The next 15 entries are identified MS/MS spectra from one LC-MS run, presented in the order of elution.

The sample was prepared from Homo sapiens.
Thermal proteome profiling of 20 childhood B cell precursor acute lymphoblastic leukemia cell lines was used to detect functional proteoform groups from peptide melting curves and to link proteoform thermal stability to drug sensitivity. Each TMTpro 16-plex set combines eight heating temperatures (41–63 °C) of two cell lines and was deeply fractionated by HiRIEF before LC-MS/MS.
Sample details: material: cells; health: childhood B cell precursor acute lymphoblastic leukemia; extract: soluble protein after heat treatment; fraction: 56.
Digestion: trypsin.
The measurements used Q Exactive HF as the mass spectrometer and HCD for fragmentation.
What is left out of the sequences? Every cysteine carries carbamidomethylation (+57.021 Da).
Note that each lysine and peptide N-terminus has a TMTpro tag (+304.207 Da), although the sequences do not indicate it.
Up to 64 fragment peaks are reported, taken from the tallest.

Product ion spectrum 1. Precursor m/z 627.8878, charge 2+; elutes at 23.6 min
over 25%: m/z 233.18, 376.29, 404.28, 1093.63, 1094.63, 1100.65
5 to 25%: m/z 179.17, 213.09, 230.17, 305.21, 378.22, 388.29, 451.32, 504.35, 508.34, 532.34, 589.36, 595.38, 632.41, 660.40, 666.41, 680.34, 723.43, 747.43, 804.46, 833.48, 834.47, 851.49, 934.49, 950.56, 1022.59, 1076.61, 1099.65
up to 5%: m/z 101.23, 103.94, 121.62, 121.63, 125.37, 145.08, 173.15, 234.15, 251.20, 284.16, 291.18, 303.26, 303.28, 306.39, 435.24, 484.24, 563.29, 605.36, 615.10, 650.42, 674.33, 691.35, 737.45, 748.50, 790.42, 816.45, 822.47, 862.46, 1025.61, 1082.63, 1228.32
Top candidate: VQGASGK, high, 99%
Molecular formula: C42[13C]14H97N11[15N]4O16 | Explained intensity: 40%
Matched peaks: {"404.28": "b(1)", "376.29": "a(1)", "305.21": "intact tag", "723.43": "y(5)", "851.49": "y(6)", "532.34": "b(2)", "595.38": "y(3)", "660.40": "b(4)", "508.34": "y(2)", "834.47": "y(6)-17", "451.32": "y(1)", "589.36": "b(3)", "747.43": "b(5)", "804.46": "b(6)", "666.41": "y(4)", "632.41": "a(4)", "833.48": "y(6)-18", "504.35": "a(2)"}

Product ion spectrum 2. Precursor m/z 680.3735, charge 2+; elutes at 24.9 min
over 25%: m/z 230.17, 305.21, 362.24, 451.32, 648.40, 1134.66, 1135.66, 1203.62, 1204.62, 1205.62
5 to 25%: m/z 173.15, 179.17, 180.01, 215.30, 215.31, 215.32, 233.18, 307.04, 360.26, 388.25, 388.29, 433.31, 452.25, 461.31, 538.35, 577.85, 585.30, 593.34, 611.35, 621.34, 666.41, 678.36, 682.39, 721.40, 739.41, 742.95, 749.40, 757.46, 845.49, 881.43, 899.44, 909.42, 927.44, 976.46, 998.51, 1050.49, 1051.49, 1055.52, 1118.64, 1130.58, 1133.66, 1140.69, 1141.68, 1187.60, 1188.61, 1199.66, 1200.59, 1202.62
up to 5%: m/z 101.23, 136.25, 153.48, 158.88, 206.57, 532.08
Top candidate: GVCGACK, high, 99%
Molecular formula: C44[13C]14H100N12[15N]4O16S2 | Explained intensity: 29%
Matched peaks: {"362.24": "b(1)", "305.21": "intact tag", "451.32": "y(1)", "461.31": "b(2)", "749.40": "b(5)", "899.44": "y(5)", "611.35": "y(2)", "433.31": "a(2)", "739.41": "y(4)", "909.42": "b(6)", "621.34": "b(3)", "678.36": "b(4)", "593.34": "a(3)", "881.43": "a(6)", "682.39": "y(3)", "721.40": "y(4)-18", "998.51": "y(6)"}

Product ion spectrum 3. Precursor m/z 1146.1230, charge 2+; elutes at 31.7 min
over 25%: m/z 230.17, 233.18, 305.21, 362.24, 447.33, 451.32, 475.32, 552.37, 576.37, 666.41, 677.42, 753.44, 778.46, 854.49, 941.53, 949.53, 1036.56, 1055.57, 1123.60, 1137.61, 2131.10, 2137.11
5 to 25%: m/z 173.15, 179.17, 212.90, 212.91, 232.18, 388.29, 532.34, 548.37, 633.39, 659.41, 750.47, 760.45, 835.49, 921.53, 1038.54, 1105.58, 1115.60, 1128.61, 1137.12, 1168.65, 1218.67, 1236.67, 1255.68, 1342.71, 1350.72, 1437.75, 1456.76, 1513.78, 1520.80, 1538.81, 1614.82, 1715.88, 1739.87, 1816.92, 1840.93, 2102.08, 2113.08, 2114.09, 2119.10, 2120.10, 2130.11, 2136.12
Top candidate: GLTTTGNSSLNSTSNTK, high, 99%
Molecular formula: C82[13C]14H165N23[15N]4O36 | Explained intensity: 74%
Matched peaks: {"451.32": "y(1)", "475.32": "b(2)", "552.37": "y(2)", "576.37": "b(3)", "753.44": "y(4)", "362.24": "b(1)", "677.42": "b(4)", "305.21": "intact tag", "941.53": "y(6)", "666.41": "y(3)", "1055.57": "y(7)", "1137.61": "precursor-17(2+)", "854.49": "y(5)", "778.46": "b(5)", "949.53": "b(7)", "1123.60": "b(9)", "447.33": "a(2)", "1036.56": "b(8)", "1255.68": "y(9)", "1350.72": "b(11)", "1513.78": "y(12)", "1105.58": "b(9)-18", "1342.71": "y(10)", "760.45": "b(5)-18", "1236.67": "b(10)", "835.49": "b(6)", "659.41": "b(4)-18", "1168.65": "y(8)", "1137.12": "precursor-18(2+)", "548.37": "a(3)", "1437.75": "b(12)", "1218.67": "b(10)-18", "1456.76": "y(11)", "1715.88": "y(14)", "1739.87": "b(15)", "921.53": "a(7)", "1038.54": "y(7)-17", "1520.80": "b(13)-18", "1816.92": "y(15)", "1614.82": "y(13)", "750.47": "a(5)", "1840.93": "b(16)", "1538.81": "b(13)"}

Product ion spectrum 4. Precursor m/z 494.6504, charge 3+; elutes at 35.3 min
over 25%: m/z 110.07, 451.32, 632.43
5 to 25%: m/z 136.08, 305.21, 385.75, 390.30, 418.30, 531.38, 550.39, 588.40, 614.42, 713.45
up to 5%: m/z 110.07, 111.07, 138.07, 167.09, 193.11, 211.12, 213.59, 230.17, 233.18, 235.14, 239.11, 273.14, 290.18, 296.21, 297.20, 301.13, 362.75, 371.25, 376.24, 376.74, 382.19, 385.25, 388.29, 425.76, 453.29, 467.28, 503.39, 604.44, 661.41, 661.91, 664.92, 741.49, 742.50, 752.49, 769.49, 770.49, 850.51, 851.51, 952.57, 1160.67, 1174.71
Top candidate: LLTHYVK, high, 99%
Molecular formula: C58[13C]14H118N12[15N]4O16 | Explained intensity: 82%
Matched peaks: {"110.07": "Imm-H", "632.43": "b(3)", "451.32": "y(1)", "550.39": "y(2)", "418.30": "b(1)", "531.38": "b(2)", "136.08": "Imm-Y", "614.42": "b(3)-18", "713.45": "y(3)", "305.21": "intact tag", "390.30": "a(1)", "385.25": "b(4)(2+)", "604.44": "a(3)", "301.13": "int. HY", "273.14": "int. HY-28", "769.49": "b(4)", "239.11": "int. TH", "211.12": "int. TH-28", "376.24": "b(4)-18(2+)", "741.49": "a(4)", "850.51": "y(4)", "425.76": "y(4)(2+)", "503.39": "a(2)"}

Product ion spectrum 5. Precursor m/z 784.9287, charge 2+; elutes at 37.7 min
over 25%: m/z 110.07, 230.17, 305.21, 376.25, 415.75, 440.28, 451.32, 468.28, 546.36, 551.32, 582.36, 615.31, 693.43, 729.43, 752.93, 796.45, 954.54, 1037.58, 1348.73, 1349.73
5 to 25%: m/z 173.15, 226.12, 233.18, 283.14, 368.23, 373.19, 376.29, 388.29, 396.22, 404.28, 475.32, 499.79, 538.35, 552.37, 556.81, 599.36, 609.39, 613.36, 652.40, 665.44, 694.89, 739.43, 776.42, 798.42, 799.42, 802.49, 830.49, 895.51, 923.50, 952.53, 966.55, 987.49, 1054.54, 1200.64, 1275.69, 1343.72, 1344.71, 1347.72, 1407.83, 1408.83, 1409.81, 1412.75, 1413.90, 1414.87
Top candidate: YM[Oxidation]PQFMK, high, 99%
Molecular formula: C60[13C]14H115N11[15N]4O17S2 | Explained intensity: 44%
Matched peaks: {"468.28": "b(1)", "451.32": "y(1)", "752.93": "precursor-64(2+)", "954.54": "y(5)", "440.28": "a(1)", "305.21": "intact tag", "551.32": "b(2)-64", "582.36": "y(2)", "729.43": "y(3)", "615.31": "b(2)", "1037.58": "y(6)-64", "923.50": "b(5)-64", "776.42": "b(4)-64", "1054.54": "b(6)-64", "373.19": "int. PQF", "987.49": "b(5)"}

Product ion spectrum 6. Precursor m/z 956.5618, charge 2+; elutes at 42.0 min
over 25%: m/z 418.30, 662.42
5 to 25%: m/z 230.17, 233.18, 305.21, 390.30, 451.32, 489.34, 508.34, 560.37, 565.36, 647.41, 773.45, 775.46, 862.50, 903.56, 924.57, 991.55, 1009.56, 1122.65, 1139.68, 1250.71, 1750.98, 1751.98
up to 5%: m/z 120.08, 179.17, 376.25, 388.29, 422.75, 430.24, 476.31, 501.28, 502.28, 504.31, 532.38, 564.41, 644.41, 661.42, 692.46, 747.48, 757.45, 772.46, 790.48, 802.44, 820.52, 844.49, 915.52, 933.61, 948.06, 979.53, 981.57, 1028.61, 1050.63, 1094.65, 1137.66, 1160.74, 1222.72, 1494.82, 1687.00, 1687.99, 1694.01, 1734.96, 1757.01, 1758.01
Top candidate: AQM[Oxidation]TNILQQIK, fairly high, 90%
Molecular formula: C71[13C]14H148N18[15N]4O24S | Explained intensity: 14%
Matched peaks: {"451.32": "y(1)", "305.21": "intact tag", "924.57": "precursor-64(2+)", "376.25": "b(1)", "564.41": "y(2)", "915.52": "b(6)-64", "692.46": "y(3)", "979.53": "b(6)", "820.52": "y(4)", "933.61": "y(5)", "504.31": "b(2)", "1028.61": "b(7)-64", "476.31": "a(2)", "948.06": "precursor-17(2+)", "802.44": "b(5)-64", "1160.74": "y(7)"}

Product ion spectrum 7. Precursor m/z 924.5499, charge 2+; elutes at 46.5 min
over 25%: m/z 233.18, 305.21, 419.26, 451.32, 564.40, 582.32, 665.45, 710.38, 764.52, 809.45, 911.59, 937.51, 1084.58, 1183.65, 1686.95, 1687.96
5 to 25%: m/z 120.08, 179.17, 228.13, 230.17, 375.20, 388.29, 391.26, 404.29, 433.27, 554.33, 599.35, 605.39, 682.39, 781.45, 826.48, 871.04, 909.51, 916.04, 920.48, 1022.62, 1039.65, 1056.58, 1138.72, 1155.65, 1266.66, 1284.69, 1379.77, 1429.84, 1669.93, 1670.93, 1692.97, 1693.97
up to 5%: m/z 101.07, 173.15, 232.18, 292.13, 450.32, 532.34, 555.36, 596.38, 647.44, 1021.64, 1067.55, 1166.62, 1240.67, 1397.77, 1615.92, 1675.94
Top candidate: NYQVQFVTLK, high, 99%
Molecular formula: C74[13C]14H140N16[15N]4O22 | Explained intensity: 75%
Matched peaks: {"710.38": "b(3)", "451.32": "y(1)", "665.45": "y(3)", "809.45": "b(4)", "419.26": "b(1)", "937.51": "b(5)", "1084.58": "b(6)", "582.32": "b(2)", "1183.65": "b(7)", "564.40": "y(2)", "305.21": "intact tag", "764.52": "y(4)", "911.59": "y(5)", "1039.65": "y(6)", "554.33": "a(2)", "682.39": "a(3)", "1284.69": "b(8)", "781.45": "a(4)", "1138.72": "y(7)", "1056.58": "a(6)", "916.04": "precursor-17(2+)", "1022.62": "y(6)-17", "909.51": "a(5)", "391.26": "a(1)", "1379.77": "b(9)-18", "1155.65": "a(7)", "120.08": "Imm-F", "375.20": "int. VQF", "1429.84": "y(9)", "228.13": "int. QV", "920.48": "b(5)-17", "1166.62": "b(7)-17", "1397.77": "b(9)", "292.13": "int. YQ", "1067.55": "b(6)-17", "647.44": "y(3)-18", "1021.64": "y(6)-18", "101.07": "Imm-Q"}

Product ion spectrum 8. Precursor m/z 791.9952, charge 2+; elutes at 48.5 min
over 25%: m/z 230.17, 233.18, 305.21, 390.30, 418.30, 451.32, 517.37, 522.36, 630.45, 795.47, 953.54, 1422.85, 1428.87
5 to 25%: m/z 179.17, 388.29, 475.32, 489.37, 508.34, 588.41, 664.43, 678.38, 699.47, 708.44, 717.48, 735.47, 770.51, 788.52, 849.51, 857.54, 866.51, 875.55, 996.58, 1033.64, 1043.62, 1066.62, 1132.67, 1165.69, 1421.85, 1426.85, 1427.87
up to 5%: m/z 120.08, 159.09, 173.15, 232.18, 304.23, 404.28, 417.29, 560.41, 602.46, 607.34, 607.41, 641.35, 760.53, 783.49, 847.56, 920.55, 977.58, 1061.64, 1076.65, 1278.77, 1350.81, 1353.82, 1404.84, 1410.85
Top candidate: LVISASWAK, high, 99%
Molecular formula: C62[13C]14H125N13[15N]4O18 | Explained intensity: 65%
Matched peaks: {"418.30": "b(1)", "517.37": "b(2)", "451.32": "y(1)", "305.21": "intact tag", "630.45": "b(3)", "522.36": "y(2)", "390.30": "a(1)", "953.54": "y(6)", "795.47": "y(4)", "717.48": "b(4)", "708.44": "y(3)", "875.55": "b(6)", "1066.62": "y(7)", "788.52": "b(5)", "1165.69": "y(8)", "866.51": "y(5)", "1132.67": "b(8)", "857.54": "b(6)-18", "1043.62": "b(7)-18", "770.51": "b(5)-18", "489.37": "a(2)", "1033.64": "a(7)", "699.47": "b(4)-18", "602.46": "a(3)", "1061.64": "b(7)", "159.09": "Imm-W", "783.49": "precursor-17(2+)", "760.53": "a(5)", "847.56": "a(6)"}

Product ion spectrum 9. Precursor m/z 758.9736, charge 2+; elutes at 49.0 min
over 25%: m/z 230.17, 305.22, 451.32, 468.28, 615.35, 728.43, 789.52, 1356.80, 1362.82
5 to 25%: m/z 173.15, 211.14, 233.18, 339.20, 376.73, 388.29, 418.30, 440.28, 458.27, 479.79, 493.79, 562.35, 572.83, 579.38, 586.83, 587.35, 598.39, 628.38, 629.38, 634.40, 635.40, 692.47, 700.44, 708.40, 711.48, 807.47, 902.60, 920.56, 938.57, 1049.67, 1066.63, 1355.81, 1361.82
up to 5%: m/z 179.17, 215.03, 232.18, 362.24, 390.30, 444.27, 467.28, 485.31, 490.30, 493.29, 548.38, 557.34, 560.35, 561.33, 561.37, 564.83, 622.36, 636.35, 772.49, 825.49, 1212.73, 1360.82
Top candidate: YFLPLQK, high, 99%
Molecular formula: C62[13C]14H119N11[15N]4O16 | Explained intensity: 60%
Matched peaks: {"789.52": "y(4)", "615.35": "b(2)", "468.28": "b(1)", "728.43": "b(3)", "451.32": "y(1)", "305.22": "intact tag", "440.28": "a(1)", "579.38": "y(2)", "700.44": "a(3)", "587.35": "a(2)", "807.47": "b(4)-18", "902.60": "y(5)", "1049.67": "y(6)", "938.57": "b(5)", "920.56": "b(5)-18", "692.47": "y(3)", "339.20": "int. PLQ", "1066.63": "b(6)", "562.35": "y(2)-17", "211.14": "int. LP", "825.49": "b(4)", "772.49": "y(4)-17", "561.37": "y(2)-18"}

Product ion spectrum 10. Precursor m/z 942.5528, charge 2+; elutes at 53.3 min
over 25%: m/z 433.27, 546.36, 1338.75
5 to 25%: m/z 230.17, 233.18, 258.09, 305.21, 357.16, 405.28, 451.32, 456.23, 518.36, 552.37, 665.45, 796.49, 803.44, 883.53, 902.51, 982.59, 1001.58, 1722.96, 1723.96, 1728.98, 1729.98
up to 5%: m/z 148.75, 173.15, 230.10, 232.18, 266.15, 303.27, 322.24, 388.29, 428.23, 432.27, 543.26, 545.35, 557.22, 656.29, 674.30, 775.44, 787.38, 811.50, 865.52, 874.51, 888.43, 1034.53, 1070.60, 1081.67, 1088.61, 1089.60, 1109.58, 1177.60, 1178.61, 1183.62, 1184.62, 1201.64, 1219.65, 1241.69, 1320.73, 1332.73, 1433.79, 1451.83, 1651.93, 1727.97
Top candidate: QIPCVVSMLTK, high, 99%
Molecular formula: C71[13C]14H148N16[15N]4O22S2 | Explained intensity: 82%
Matched peaks: {"433.27": "b(1)", "546.36": "b(2)", "1338.75": "y(9)", "451.32": "y(1)", "518.36": "a(2)", "552.37": "y(2)", "883.53": "y(5)", "665.45": "y(3)", "305.21": "intact tag", "405.28": "a(1)", "357.16": "int. PCV", "902.51": "b(5)", "1001.58": "b(6)", "982.59": "y(6)", "796.49": "y(4)", "803.44": "b(4)", "456.23": "int. PCVV", "258.09": "int. PC", "1088.61": "b(7)", "874.51": "a(5)", "1451.83": "y(10)", "1201.64": "b(8)-18", "1219.65": "b(8)", "1332.73": "b(9)", "1081.67": "y(7)", "674.30": "int. PCVVSM", "1320.73": "y(9)-18", "1241.69": "y(8)", "543.26": "int. PCVVS", "1433.79": "b(10)", "230.10": "int. PC-28", "775.44": "a(4)", "1070.60": "b(7)-18", "865.52": "y(5)-18"}

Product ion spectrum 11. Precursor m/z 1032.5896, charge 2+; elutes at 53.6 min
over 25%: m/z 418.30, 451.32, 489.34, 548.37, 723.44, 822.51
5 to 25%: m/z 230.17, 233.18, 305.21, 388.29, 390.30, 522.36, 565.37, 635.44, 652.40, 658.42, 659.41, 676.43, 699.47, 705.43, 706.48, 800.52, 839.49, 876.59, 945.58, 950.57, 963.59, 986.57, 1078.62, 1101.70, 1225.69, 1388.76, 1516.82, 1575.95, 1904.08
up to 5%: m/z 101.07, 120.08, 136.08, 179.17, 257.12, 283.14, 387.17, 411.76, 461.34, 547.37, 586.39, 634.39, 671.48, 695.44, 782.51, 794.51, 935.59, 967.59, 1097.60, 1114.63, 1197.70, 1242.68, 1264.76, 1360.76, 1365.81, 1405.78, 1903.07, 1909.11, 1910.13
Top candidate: IFSAVQQFYQPK, high, 99%
Molecular formula: C86[13C]14H152N18[15N]4O24 | Explained intensity: 66%
Matched peaks: {"548.37": "y(2)", "418.30": "b(1)", "723.44": "b(4)", "451.32": "y(1)", "822.51": "b(5)", "390.30": "a(1)", "305.21": "intact tag", "950.57": "b(6)", "565.37": "b(2)", "1078.62": "b(7)", "652.40": "b(3)", "659.41": "y(3)-17", "1225.69": "b(8)", "839.49": "y(4)", "1388.76": "b(9)", "1516.82": "b(10)", "986.57": "y(5)", "658.42": "y(3)-18", "676.43": "y(3)", "705.43": "b(4)-18", "695.44": "a(4)", "136.08": "Imm-Y", "257.12": "int. QQ", "794.51": "a(5)", "1197.70": "a(8)", "1242.68": "y(7)", "1114.63": "y(6)", "101.07": "Imm-Q", "1097.60": "y(6)-17", "120.08": "Imm-F", "634.39": "b(3)-18", "1360.76": "a(9)"}

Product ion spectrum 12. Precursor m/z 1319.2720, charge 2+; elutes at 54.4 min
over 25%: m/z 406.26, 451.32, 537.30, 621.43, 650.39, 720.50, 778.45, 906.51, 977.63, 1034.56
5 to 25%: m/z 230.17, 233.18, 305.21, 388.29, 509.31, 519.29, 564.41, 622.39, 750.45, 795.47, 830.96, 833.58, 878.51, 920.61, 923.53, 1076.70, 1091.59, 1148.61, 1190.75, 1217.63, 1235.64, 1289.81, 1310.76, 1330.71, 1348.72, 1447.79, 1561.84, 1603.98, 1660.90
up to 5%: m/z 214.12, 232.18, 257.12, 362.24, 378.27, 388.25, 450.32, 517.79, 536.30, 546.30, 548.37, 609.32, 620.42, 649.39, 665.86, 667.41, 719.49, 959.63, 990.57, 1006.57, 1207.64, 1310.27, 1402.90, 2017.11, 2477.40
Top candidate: TMIQQQGGSIVNVGSIVGLK, high, 99%
Molecular formula: C103[13C]14H203N27[15N]4O34S | Explained intensity: 88%
Matched peaks: {"621.43": "y(3)", "451.32": "y(1)", "650.39": "b(3)", "720.50": "y(4)", "537.30": "b(2)", "977.63": "y(7)", "778.45": "b(4)", "906.51": "b(5)", "406.26": "b(1)", "1034.56": "b(6)", "1235.64": "b(9)", "1190.75": "y(9)", "564.41": "y(2)", "1447.79": "b(11)", "305.21": "intact tag", "1076.70": "y(8)", "1348.72": "b(10)", "833.58": "y(5)", "920.61": "y(6)", "1289.81": "y(10)", "1561.84": "b(12)", "1148.61": "b(8)", "622.39": "a(3)", "1091.59": "b(7)", "1660.90": "b(13)", "1330.71": "b(10)-18", "1310.76": "precursor-17(2+)", "1603.98": "y(14)", "509.31": "a(2)", "1217.63": "b(9)-18", "750.45": "a(4)", "519.29": "b(2)-18", "878.51": "a(5)", "1006.57": "a(6)", "1207.64": "a(9)", "378.27": "a(1)", "1310.27": "precursor-18(2+)", "1402.90": "y(11)", "2017.11": "b(17)", "214.12": "int. VN", "959.63": "y(7)-18", "257.12": "int. QQ"}

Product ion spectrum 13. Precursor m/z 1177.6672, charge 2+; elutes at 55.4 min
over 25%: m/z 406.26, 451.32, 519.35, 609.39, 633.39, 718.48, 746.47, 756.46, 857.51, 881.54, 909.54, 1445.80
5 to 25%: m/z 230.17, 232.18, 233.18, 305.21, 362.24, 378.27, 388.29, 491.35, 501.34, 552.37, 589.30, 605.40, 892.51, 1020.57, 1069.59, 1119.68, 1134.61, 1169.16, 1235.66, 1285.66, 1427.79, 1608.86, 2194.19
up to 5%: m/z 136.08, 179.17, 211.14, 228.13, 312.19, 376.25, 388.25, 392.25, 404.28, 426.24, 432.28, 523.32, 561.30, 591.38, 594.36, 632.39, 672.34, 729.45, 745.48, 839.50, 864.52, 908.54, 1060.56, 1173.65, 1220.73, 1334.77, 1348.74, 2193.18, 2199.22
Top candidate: TINLYPLTNYTFGTK, high, 99%
Molecular formula: C98[13C]14H174N20[15N]4O30 | Explained intensity: 85%
Matched peaks: {"746.47": "b(4)", "909.54": "b(5)", "633.39": "b(3)", "609.39": "y(3)", "406.26": "b(1)", "1445.80": "y(10)", "451.32": "y(1)", "881.54": "a(5)", "756.46": "y(4)", "519.35": "b(2)", "718.48": "a(4)", "857.51": "y(5)", "305.21": "intact tag", "552.37": "y(2)", "1020.57": "y(6)", "1235.66": "y(8)", "1134.61": "y(7)", "605.40": "a(3)", "1608.86": "y(11)", "491.35": "a(2)", "501.34": "b(2)-18", "1427.79": "y(10)-18", "378.27": "a(1)", "1119.68": "b(7)", "892.51": "b(5)-17", "589.30": "int. PLTNY", "1169.16": "precursor-17(2+)", "1220.73": "b(8)", "136.08": "Imm-Y", "426.24": "int. PLTN", "312.19": "int. PLT", "591.38": "y(3)-18", "1348.74": "y(9)", "211.14": "int. PL", "228.13": "int. IN", "1334.77": "b(9)", "729.45": "b(4)-17", "839.50": "y(5)-18"}

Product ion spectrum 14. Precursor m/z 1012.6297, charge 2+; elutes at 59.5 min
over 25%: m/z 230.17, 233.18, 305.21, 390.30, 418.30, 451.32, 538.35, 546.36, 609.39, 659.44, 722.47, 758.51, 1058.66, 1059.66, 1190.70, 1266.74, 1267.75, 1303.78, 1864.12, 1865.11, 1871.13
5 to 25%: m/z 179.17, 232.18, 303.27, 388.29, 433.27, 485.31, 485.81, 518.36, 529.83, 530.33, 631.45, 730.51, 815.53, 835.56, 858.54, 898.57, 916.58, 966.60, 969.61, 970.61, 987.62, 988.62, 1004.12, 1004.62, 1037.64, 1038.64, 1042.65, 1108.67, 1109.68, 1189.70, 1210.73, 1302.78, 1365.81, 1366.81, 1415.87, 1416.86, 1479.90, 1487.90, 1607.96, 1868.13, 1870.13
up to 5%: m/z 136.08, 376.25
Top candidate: LQLVGTAAMLLASK, high, 99%
Molecular formula: C79[13C]14H164N18[15N]4O24S | Explained intensity: 68%
Matched peaks: {"546.36": "b(2)", "418.30": "b(1)", "659.44": "b(3)", "538.35": "y(2)", "609.39": "y(3)", "758.51": "b(4)", "451.32": "y(1)", "305.21": "intact tag", "722.47": "y(4)", "1059.66": "b(8)+i", "390.30": "a(1)", "1058.66": "b(8)", "1266.74": "y(10)", "835.56": "y(5)", "988.62": "b(7)+i", "1189.70": "b(9)", "916.58": "b(6)", "987.62": "b(7)", "966.60": "y(6)", "1038.64": "y(7)+i", "631.45": "a(3)", "815.53": "b(5)", "1037.64": "y(7)", "1302.78": "b(10)", "730.51": "a(4)", "1004.62": "precursor-17(2+)+i", "518.36": "a(2)", "1108.67": "y(8)", "969.61": "b(7)-18", "1365.81": "y(11)", "1004.12": "precursor-17(2+)", "1415.87": "b(11)", "898.57": "b(6)-18"}

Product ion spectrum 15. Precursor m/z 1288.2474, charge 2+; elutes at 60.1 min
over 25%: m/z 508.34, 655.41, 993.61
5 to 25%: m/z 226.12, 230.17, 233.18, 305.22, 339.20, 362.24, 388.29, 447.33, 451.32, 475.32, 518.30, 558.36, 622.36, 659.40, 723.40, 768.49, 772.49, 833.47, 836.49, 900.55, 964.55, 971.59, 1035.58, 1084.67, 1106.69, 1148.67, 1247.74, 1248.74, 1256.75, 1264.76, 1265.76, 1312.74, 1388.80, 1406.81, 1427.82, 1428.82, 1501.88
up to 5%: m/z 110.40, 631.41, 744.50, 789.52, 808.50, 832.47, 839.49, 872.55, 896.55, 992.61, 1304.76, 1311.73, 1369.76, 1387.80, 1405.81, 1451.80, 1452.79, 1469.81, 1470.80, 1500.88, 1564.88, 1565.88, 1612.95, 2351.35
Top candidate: GLM[Oxidation]TLQALYGTIPQIFGK, high, 99%
Molecular formula: C107[13C]14H197N23[15N]4O31S | Explained intensity: 85%
Matched peaks: {"993.61": "y(6)", "508.34": "y(2)", "655.41": "y(3)", "1035.58": "b(7)", "971.59": "b(7)-64", "451.32": "y(1)", "900.55": "b(6)-64", "964.55": "b(6)", "475.32": "b(2)", "768.49": "y(4)", "1084.67": "b(8)-64", "836.49": "b(5)", "362.24": "b(1)", "1148.67": "b(8)", "772.49": "b(5)-64", "226.12": "int. PQ", "659.40": "b(4)-64", "558.36": "b(3)-64", "622.36": "b(3)", "1265.76": "y(9)+i", "723.40": "b(4)", "305.22": "intact tag", "447.33": "a(2)", "339.20": "int. IPQ", "1248.74": "y(9)-17+i", "1247.74": "y(9)-17", "1428.82": "y(10)+i", "1106.69": "y(7)", "1264.76": "y(9)", "1312.74": "b(9)+i", "1406.81": "b(11)-64+i", "1427.82": "y(10)", "1311.73": "b(9)", "1405.81": "b(11)-64", "1452.79": "b(11)-18+i", "808.50": "a(5)", "1470.80": "b(11)+i", "1304.76": "b(10)-64", "1565.88": "b(12)-18+i", "1451.80": "b(11)-18", "1564.88": "b(12)-18", "1469.81": "b(11)", "896.55": "y(5)"}